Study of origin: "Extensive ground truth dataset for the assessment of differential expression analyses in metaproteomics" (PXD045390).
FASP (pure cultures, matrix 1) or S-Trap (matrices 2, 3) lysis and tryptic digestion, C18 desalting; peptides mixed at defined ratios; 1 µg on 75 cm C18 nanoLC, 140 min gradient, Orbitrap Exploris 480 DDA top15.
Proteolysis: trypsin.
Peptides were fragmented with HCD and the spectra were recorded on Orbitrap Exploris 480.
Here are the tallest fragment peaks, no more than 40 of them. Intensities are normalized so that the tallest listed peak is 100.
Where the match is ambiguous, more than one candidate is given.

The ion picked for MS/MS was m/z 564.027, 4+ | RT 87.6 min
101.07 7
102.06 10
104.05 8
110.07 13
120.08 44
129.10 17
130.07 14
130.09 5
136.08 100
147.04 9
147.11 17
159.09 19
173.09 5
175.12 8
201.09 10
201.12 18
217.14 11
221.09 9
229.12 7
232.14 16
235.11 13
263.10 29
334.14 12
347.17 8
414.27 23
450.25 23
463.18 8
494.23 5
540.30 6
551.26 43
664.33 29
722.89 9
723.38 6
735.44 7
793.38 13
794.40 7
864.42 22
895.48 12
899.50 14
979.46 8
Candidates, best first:
1. YGAQHSQDWTALC(cam)AHIPGLK (0.90)
PTMs: carbamidomethylation on C13 | Calculated mass: 2252.0797 Da | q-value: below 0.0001 | Order taken from the database: Y1-G2, A3-T10, A11-L12, C13-I16, P17-L19
What each peak is: 136.08 (Y immonium) | 414.27 (y4) | 159.09 (W immonium) | 129.10 (y1-18) | 147.11 (y1) | 110.07 (H immonium) | 895.48 (y8) | 221.09 (b2) | 101.07 (Q immonium) | 540.30 (y10^2) | 130.09 (y1-17)